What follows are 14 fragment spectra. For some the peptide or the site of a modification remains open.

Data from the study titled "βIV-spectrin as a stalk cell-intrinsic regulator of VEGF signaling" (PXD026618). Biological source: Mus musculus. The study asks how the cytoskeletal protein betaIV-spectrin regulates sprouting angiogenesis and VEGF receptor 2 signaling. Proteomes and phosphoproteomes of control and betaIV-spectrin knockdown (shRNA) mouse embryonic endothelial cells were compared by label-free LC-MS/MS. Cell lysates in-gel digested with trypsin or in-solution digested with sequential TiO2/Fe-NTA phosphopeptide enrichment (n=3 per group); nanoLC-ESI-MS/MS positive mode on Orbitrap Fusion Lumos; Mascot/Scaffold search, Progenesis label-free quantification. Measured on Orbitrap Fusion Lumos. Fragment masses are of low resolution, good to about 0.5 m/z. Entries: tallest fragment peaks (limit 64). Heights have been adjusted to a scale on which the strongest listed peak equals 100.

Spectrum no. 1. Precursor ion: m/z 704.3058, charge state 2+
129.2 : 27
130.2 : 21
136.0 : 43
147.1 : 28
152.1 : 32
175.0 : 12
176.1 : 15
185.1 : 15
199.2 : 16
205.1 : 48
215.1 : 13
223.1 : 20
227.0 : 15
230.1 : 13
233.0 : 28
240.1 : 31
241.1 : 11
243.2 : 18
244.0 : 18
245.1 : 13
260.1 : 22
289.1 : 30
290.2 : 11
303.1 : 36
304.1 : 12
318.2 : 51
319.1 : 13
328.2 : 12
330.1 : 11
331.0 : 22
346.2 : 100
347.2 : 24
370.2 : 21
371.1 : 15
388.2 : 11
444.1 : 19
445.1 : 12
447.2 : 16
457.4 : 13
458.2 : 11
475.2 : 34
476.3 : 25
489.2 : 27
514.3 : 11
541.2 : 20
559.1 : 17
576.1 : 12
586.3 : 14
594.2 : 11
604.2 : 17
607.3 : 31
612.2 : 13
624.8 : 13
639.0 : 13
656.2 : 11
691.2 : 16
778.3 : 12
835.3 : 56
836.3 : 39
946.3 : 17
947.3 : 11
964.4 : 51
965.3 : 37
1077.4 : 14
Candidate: S[Phospho]YLEGSSDTQLK
Confidence: 98%
Modifications: phosphorylation on S1
Share of listed intensity explained: 46%
Backbone bonds with an ion: 10 of 11
Species: Mus musculus
Order not shown by the fragments: S1-Y2
Matched peaks: b3-H3PO4 (346.2), y8 (835.3), y9 (964.4), imm. Y (136.0), y8 isotope (836.3), y9 isotope (965.3), a2 (303.1), b4-H3PO4 (475.2), y1 (147.1), b2-H3PO4 (233.0), y4 (489.2), y2 (260.1), b2 (331.0), y3-H2O (370.2), b3 (444.1), y9-H2O (946.3), y5 (604.2), y6 (691.2), y10 (1077.4), y7 (778.3), y3 (388.2), y9-H2O isotope (947.3)

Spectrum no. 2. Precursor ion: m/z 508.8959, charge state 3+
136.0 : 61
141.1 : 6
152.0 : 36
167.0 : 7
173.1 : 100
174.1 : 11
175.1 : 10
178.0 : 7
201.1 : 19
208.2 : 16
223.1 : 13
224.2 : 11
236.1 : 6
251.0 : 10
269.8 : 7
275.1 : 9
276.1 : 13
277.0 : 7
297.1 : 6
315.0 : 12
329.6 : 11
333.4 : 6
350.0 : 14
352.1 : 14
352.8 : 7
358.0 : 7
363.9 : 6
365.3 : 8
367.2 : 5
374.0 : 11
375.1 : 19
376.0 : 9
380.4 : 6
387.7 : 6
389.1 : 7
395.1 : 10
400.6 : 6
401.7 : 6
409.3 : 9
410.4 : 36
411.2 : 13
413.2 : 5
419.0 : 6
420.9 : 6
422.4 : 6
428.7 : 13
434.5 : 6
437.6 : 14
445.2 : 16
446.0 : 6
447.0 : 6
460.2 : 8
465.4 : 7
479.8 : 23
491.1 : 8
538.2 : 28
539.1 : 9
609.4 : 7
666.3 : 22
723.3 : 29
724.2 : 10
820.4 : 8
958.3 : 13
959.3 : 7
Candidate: SLYSSS[Phospho]PGGAYVTR
Confidence: 70%
Alternatives: SLYS[Phospho]SSPGGAYVTR (15%); SLYSS[Phospho]SPGGAYVTR (10%)
Species: Mus musculus
Matched peaks, taking the likeliest candidate: a2 (173.1), imm. Y (136.0), y8^2 (410.4), y7 (723.3), y4 or b5 (538.2), y6 (666.3), y3 (375.1), b2 (201.1), b10-H3PO4^2 or y9-H3PO4^2 (445.2), y2 (276.1), y7 isotope (724.2), y8 (820.4), y5 (609.4)

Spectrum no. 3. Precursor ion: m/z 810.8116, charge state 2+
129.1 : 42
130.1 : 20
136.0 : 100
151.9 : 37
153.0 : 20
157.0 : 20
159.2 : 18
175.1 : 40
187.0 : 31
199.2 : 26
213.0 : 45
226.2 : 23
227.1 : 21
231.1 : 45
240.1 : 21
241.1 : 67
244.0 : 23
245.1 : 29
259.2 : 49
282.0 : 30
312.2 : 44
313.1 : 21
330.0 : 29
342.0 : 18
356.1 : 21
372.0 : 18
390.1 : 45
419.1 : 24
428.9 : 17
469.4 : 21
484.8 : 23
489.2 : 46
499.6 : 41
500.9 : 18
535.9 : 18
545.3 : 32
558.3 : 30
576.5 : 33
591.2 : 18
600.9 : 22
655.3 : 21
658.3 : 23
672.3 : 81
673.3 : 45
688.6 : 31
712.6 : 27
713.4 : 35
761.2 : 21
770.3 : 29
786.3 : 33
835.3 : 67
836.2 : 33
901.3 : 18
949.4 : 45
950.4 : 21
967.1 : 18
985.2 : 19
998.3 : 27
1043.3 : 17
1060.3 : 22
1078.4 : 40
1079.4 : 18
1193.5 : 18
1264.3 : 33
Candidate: EEADENYNS[Phospho]VNTR
Confidence: 98%
Modifications: phosphorylation on S9
Share of listed intensity explained: 44%
Backbone bonds with an ion: 6 of 12
Species: Mus musculus
Order not shown by the fragments: D4-Y7, N8-S9, N11-T12
Matched peaks: imm. Y (136.0), y6-H3PO4 (672.3), y7-H3PO4 (835.3), b2-H2O (241.1), b2 (259.2), y4 (489.2), y3 (390.1), y6-H3PO4 isotope (673.3), a2 (231.1), y8-H3PO4 (949.4), y1 (175.1), y9-H3PO4 (1078.4), y7-H3PO4 isotope (836.2), y5-H3PO4 (558.3), y6 (770.3), b3 (330.0), y8-H3PO4 isotope (950.4), y1-H2O (157.0), y10-H3PO4 (1193.5), y9-H3PO4 isotope (1079.4)

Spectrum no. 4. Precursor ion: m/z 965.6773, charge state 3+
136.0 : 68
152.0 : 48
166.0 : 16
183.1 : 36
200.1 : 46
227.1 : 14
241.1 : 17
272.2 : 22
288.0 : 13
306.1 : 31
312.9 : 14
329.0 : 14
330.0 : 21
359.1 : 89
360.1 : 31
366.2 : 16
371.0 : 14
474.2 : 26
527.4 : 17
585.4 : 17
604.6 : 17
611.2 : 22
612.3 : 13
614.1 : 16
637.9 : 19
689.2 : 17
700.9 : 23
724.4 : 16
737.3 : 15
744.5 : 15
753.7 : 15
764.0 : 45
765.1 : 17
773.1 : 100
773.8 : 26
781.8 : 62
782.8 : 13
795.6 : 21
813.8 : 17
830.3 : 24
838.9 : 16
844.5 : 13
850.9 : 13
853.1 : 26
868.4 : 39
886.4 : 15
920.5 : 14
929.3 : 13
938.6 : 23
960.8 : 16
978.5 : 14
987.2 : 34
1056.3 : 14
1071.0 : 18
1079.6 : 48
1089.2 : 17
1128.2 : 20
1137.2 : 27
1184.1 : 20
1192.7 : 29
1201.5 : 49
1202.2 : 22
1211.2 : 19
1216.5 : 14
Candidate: unassigned

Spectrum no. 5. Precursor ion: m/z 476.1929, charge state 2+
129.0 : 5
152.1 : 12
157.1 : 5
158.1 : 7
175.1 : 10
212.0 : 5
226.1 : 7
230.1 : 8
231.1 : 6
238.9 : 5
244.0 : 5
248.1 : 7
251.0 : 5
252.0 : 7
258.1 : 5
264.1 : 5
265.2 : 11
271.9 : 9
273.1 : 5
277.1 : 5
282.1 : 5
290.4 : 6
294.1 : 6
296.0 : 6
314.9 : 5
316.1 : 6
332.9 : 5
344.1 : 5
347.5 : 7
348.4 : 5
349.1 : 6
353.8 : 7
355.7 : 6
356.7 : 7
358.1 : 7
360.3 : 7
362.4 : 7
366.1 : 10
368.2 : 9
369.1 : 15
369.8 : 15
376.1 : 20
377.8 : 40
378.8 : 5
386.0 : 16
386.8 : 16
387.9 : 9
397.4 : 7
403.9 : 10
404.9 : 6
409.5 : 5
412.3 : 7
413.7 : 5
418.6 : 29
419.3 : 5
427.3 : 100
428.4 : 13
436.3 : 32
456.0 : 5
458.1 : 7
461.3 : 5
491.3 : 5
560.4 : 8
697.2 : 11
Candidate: RHS[Phospho]DGGSR
Confidence: 99%
Modifications: phosphorylation on S3
Share of listed intensity explained: 27%
Backbone bonds with an ion: 4 of 7
Species: Mus musculus
Order not shown by the fragments: R1-H2, G5-S7
Matched peaks: p-H3PO4^2 (427.3), y4 (376.1), y7-H3PO4 (697.2), y1 (175.1), y6-H3PO4 (560.4), y1-NH3 (158.1), b2 (294.1), y1-H2O (157.1), y5 (491.3), b2-NH3 (277.1)

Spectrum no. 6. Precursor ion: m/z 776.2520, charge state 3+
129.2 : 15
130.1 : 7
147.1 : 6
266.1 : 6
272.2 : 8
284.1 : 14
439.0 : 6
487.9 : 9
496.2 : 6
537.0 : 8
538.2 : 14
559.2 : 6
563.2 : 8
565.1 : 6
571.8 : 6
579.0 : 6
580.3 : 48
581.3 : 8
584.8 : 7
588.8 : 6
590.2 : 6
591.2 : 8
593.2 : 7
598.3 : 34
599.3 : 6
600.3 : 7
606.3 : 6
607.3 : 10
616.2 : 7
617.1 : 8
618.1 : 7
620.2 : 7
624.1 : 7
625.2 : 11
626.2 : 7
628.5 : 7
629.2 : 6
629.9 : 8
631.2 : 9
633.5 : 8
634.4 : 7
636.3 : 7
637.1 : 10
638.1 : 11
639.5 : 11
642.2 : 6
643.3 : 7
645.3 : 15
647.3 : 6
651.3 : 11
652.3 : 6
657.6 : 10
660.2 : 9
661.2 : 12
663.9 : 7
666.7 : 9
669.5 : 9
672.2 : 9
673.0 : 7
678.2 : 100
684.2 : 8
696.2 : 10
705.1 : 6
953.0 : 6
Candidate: no confident match

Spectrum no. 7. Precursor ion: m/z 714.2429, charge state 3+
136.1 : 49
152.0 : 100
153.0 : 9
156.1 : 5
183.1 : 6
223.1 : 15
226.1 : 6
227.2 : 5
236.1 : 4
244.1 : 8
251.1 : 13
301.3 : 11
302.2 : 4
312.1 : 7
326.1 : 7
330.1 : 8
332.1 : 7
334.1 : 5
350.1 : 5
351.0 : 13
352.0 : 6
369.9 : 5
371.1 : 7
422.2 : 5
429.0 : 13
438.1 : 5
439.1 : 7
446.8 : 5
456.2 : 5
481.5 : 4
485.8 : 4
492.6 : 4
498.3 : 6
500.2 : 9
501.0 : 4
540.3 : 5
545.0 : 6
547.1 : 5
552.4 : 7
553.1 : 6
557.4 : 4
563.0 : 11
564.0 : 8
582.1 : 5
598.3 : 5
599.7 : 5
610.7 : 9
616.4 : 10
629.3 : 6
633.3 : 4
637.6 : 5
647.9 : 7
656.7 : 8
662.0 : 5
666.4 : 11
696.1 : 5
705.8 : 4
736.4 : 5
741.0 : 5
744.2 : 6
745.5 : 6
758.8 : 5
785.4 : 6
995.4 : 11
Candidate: HIVSNDS[Phospho]S[Phospho]DS[Phospho]DDEAQGPK
Confidence: 60%
Alternatives: HIVS[Phospho]NDS[Phospho]S[Phospho]DSDDEAQGPK (15%); HIVS[Phospho]NDS[Phospho]SDS[Phospho]DDEAQGPK (10%); HIVS[Phospho]NDSS[Phospho]DS[Phospho]DDEAQGPK (10%)
Species: Mus musculus
Matched peaks, taking the likeliest candidate: a2 (223.1), b2 (251.1), y4 (429.0), b6 (666.4), y3 (301.3), y5 (500.2), y2 (244.1), b3-H2O (332.1), y6 (629.3), y7 (744.2), b3 (350.1)

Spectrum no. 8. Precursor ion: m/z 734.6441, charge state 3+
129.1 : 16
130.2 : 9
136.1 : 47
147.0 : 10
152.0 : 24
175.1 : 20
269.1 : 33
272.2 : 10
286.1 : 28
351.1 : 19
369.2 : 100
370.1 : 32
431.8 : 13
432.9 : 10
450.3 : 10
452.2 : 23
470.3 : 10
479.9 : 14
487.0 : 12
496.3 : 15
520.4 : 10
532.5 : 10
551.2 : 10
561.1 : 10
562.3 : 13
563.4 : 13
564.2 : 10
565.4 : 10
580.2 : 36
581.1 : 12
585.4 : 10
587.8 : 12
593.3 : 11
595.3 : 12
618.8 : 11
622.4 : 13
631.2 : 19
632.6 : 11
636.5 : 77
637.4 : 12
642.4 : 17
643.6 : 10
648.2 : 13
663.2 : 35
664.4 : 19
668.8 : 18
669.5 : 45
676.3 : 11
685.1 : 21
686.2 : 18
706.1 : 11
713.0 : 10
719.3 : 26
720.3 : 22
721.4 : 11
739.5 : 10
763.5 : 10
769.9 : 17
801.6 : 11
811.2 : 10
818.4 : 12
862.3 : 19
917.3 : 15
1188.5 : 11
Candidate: ERPQS[Phospho]PGKQES[Phospho]PGIT[Phospho]PPR as its M+1 isotope
Confidence: 98%
Modifications: phosphorylation on S5, phosphorylation on S11 and phosphorylation on T15
Share of listed intensity explained: 48%
Backbone bonds with an ion: 6 of 17
Species: Mus musculus
Order not shown by the fragments: E1-R2, P3-P12, I14-T15
Matched peaks: y3 (369.2), y11-H3PO4^2 (636.5), b5-H3PO4 (580.2), y5 (663.2), b2-NH3 (269.1), y3 isotope (370.1), b2 (286.1), y7-H3PO4 (719.3), y4-H3PO4 (452.2), y6 (720.3), y1 (175.1), y5 isotope (664.4), y3-H2O (351.1), b13^2 (769.9), b15^2 (917.3), b8-H3PO4^2 (431.8), y6-H3PO4 (622.4), b5-H3PO4 isotope (581.1), y6 isotope (721.4), y11-H2O^2 or b17^3 (676.3), y2 (272.2)

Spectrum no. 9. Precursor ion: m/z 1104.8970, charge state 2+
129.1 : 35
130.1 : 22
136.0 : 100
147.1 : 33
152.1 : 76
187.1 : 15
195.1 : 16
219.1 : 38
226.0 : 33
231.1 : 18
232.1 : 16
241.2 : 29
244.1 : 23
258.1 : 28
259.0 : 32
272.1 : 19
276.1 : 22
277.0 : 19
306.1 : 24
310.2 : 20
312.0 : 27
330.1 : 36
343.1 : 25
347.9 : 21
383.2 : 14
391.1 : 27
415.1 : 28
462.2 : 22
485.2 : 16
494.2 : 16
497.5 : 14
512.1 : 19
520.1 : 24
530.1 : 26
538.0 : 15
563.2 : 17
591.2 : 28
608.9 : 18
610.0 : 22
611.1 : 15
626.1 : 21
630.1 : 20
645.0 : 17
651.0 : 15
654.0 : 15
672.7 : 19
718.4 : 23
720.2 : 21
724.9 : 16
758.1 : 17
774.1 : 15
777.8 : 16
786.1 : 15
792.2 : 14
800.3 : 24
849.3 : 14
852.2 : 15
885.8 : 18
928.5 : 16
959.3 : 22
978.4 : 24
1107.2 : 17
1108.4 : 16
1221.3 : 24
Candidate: VFDDDS[Phospho]DDIEEEEEADEK
Confidence: 99%
Modifications: phosphorylation on S6
Share of listed intensity explained: 20%
Backbone bonds with an ion: 8 of 17
Species: Mus musculus
Order not shown by the fragments: V1-E10
Matched peaks: a2 (219.1), y1-H2O (129.1), y1 (147.1), y2-H2O (258.1), y5 (591.2), y3 (391.1), y8 (978.4), y4 (462.2), y2 (276.1), y6 (720.2), y7 (849.3)

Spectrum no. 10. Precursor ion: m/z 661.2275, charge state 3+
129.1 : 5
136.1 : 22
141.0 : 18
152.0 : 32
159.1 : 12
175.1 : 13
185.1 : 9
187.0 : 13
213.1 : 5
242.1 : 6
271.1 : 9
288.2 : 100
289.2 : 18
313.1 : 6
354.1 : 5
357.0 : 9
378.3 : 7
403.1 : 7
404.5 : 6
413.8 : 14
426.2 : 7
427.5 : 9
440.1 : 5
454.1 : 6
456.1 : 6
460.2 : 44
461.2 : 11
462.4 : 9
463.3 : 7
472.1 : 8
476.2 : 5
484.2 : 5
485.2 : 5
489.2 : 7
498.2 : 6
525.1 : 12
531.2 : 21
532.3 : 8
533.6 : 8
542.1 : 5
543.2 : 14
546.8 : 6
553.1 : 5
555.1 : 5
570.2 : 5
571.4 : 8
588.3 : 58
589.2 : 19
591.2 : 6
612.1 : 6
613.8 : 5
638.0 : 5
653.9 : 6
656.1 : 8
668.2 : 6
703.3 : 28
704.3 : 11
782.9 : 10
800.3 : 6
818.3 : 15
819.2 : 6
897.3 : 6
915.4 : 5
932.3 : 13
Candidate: ADS[Phospho]DGDLS[Phospho]ENDDGAGDLR
Confidence: 99%
Modifications: phosphorylation on S3 and phosphorylation on S8
Share of listed intensity explained: 55%
Backbone bonds with an ion: 11 of 17
Species: Mus musculus
Order not shown by the fragments: A1-D2, D4-E9
Matched peaks: y2 (288.2), y6 (588.3), y4 (460.2), y7 (703.3), y5 (531.2), y6 isotope (589.2), y8 (818.3), y1 (175.1), b2 (187.0), y9 (932.3), a2 (159.1), y7 isotope (704.3), y4 isotope (461.2), y2-NH3 (271.1), b10-H3PO4^2 (533.6), b7-H3PO4 (656.1), y5 isotope (532.3), y3 (403.1), y8 isotope (819.2), b11-H3PO4^2 (591.2), y8-H2O (800.3), y6-H2O (570.2), b3 (354.1)

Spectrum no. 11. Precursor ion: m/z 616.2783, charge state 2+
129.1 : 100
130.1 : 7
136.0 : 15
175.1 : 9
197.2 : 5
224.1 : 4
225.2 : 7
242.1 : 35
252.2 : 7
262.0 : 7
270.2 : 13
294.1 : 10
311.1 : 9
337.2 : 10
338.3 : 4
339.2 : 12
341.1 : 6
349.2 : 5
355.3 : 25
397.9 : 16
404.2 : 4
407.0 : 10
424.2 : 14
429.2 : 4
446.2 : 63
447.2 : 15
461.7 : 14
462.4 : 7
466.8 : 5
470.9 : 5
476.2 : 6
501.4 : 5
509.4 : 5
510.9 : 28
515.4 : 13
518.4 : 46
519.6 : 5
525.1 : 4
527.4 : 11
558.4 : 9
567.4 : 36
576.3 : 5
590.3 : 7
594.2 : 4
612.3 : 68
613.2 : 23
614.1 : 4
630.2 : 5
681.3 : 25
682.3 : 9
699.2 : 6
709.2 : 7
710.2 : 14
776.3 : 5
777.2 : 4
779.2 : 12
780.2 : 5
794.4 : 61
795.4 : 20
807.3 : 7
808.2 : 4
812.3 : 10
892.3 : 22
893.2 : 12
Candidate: LKLS[Phospho]PS[Phospho]PSSR
Confidence: 99%
Modifications: phosphorylation on S4 and phosphorylation on S6
Share of listed intensity explained: 44%
Backbone bonds with an ion: 8 of 9
Order not shown by the fragments: L1-K2
Matched peaks: y6-H3PO4 (612.3), y4 (446.2), p-H3PO4^2 (567.4), b2 (242.1), y9-H3PO4^2 (510.9), b3 (355.3), y5 (613.2), y8-H3PO4 (892.3), y4 isotope (447.2), y6 (710.2), b4-H3PO4 (424.2), y7-H3PO4 (779.2), y8-H3PO4 isotope (893.2), b3-H2O (337.2), y1 (175.1), b2-NH3 (225.2), y2 (262.0), y3 (349.2), y7-H3PO4 isotope (780.2), y5 isotope (614.1), y4-NH3 (429.2), b2-H2O (224.1)

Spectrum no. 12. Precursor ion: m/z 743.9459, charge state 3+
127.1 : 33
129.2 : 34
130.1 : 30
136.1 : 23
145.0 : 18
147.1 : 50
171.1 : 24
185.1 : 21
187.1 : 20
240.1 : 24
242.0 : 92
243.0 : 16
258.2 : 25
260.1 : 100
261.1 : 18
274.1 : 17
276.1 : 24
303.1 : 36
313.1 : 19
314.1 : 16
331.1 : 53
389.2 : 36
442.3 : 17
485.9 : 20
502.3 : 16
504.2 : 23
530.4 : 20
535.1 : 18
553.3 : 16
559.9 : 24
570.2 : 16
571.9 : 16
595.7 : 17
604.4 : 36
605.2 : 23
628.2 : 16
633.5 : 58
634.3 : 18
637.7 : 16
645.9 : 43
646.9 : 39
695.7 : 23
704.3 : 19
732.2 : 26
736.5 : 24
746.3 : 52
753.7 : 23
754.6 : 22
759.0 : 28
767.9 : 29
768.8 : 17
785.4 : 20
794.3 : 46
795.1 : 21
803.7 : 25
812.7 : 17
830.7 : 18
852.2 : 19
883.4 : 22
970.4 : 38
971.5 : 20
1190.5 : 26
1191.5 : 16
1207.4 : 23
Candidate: GSDAVS[Phospho]ETS[Phospho]S[Phospho]VSHIEDLEK
Confidence: 30%
Alternatives: GSDAVS[Phospho]ET[Phospho]SS[Phospho]VSHIEDLEK (30%); GSDAVS[Phospho]ET[Phospho]S[Phospho]SVSHIEDLEK (30%); GSDAVSET[Phospho]S[Phospho]S[Phospho]VSHIEDLEK (5%)
Species: Mus musculus
Matched peaks, taking the likeliest candidate: b3 (260.1), b3-H2O (242.0), y5 (633.5), b4 (331.1), y6 (746.3), y1 (147.1), y8 (970.4), a4 (303.1), y3 (389.2), y1-H2O (129.2), b2-H2O (127.1), y2 (276.1), y4 (504.2), y7 (883.4), y8^2 (485.9), y8 isotope (971.5), b4-H2O (313.1), y9^2 (535.1), y5 isotope (634.3), b2 (145.0), y7^2 (442.3), y12^3 (502.3), b7-H3PO4 (628.2)

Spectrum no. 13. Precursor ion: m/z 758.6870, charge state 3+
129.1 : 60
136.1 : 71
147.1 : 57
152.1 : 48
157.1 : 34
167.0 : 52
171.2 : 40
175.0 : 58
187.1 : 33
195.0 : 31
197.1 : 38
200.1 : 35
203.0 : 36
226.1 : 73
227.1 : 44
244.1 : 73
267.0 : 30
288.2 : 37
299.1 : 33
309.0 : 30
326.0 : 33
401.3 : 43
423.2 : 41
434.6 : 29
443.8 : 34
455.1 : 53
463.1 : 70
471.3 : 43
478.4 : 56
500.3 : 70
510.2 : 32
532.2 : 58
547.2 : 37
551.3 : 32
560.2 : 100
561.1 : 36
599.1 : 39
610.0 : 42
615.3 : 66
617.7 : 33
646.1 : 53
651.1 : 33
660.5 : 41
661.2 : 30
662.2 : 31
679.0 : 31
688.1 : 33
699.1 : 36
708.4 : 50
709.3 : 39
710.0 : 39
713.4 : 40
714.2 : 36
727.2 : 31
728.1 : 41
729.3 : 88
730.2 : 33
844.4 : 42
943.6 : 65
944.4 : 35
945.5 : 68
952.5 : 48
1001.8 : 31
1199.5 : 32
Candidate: no reliable match

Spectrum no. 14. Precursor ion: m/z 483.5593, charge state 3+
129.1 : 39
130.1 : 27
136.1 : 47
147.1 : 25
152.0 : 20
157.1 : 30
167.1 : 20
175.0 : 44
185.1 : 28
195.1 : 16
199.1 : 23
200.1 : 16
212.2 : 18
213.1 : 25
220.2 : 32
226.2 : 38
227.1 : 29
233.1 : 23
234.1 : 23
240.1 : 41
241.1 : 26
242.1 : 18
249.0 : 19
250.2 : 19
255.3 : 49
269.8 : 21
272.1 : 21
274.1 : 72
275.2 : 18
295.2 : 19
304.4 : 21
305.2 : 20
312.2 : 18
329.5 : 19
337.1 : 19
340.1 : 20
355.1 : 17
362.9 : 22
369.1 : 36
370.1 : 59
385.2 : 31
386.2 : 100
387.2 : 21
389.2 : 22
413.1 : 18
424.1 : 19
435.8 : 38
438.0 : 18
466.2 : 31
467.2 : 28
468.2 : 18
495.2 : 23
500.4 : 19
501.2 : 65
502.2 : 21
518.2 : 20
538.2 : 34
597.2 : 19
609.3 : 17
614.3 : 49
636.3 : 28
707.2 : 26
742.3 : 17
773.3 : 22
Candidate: SRGS[Phospho]PAAQLDGGPR
Confidence: 80%
Alternatives: S[Phospho]RGSPAAQLDGGPR (15%)
Species: Mus musculus
Matched peaks, taking the likeliest candidate: y4 (386.2), y5 (501.2), b4-H3PO4 (370.1), y6 (614.3), y1 (175.0), b8-H3PO4^2 or y4-NH3 (369.1), b6-H3PO4 (538.2), y1-H2O (157.1), b6 (636.3), b7 (707.2), y4 isotope (387.2), b6-H3PO4^2 (269.8), y2 (272.1), y5 isotope (502.2), b7-H3PO4^2 (305.2), y7 (742.3), b7-H3PO4 (609.3)